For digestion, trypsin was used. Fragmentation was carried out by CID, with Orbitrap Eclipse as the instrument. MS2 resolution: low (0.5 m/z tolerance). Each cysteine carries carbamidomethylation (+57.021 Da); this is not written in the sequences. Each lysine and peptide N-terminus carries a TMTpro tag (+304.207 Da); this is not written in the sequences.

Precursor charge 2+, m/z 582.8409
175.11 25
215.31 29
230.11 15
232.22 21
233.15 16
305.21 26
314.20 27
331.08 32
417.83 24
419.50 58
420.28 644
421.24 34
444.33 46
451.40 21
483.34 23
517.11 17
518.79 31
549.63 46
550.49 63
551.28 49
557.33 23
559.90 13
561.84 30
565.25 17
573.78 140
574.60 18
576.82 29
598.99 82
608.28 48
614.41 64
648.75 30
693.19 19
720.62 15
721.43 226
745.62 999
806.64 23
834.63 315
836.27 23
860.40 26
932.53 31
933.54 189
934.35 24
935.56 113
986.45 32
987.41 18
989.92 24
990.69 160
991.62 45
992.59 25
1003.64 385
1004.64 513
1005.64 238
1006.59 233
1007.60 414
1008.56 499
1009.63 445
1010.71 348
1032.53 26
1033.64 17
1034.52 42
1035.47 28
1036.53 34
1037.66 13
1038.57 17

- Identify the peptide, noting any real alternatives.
  DMGLLVGR
Match probability: 0.99

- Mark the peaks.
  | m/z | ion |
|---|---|
| 175.11 | y(1) |
| 232.22 | y(2) |
| 314.20 | y(3)-NH3 |
| 420.28 | b(1) |
| 421.24 | b(1) isotope |
| 444.33 | y(4) |
| 551.28 | b(2) |
| 557.33 | y(5) |
| 573.78 | p-H2O^2 |
| 608.28 | b(3) |
| 614.41 | y(6) |
| 721.43 | b(4) |
| 745.62 | y(7) |
| 834.63 | b(5) |
| 933.54 | b(6) |
| 934.35 | b(6) isotope |
| 990.69 | b(7) |
| 991.62 | b(7) isotope |

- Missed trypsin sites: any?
  Missed sites: 0.

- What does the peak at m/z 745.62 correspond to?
  Peak at m/z 745.62, assigned y(7): the last 7 residues (MGLLVGR), charge 1+.